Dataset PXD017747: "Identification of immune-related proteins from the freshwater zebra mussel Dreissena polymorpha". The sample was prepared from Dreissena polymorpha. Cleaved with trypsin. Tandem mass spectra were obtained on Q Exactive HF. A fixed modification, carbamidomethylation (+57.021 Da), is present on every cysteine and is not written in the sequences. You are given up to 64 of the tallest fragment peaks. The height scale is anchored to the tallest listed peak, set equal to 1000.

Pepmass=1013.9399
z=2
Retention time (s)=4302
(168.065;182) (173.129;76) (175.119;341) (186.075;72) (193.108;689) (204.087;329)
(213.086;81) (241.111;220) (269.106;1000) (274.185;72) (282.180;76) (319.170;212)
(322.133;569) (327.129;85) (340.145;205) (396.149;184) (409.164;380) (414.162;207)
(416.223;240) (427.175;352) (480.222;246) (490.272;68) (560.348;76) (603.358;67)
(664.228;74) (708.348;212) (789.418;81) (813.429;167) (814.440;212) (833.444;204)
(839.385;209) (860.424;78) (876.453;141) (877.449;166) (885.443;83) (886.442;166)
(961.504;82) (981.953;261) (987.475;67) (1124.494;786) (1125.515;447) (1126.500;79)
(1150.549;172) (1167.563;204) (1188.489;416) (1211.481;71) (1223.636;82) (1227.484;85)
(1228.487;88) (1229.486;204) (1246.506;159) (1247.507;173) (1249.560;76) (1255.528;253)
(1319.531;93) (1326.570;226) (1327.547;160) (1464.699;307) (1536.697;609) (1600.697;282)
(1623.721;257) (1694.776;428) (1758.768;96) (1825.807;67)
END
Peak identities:
* 175.12 = y1 +R
* 480.22 = y4 +SM[Oxidation]A
* 1188.49 = y10
* 1319.53 = y11 +M
* 1600.70 = y14 +PLA
* 1758.77 = y16 +AS
* 269.11 = b2 +HM
* 340.15 = b3 +A
* 427.18 = b4 +S
* 708.35 = b7 +PLA
* 839.39 = b8 +M
* 416.22 = y4-CH4SO
* 1255.53 = y11-CH4SO
* 1326.57 = y12-CH4SO
* 1536.70 = y14-CH4SO
* 1623.72 = y15-CH4SO
* 1694.78 = y16-CH4SO
* 1825.81 = y17-CH4SO
* 322.13 = b3-H2O
* 409.16 = b4-H2O
* 241.11 = a2
* 282.18 = int. PLA
Putative IDs:
1) HMASPLAMPSMMFDSM[Oxidation]AR | 85%
Formula: C84H135N23O25S5 | Theoretical neutral mass: 2025.8603 Da | Mass error: +2.4 ppm | Share of listed intensity explained: 48% | Cleavages seen: 7 of 17 | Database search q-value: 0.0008 | Species: Dreissena polymorpha | Measured neutral mass: 2025.865 Da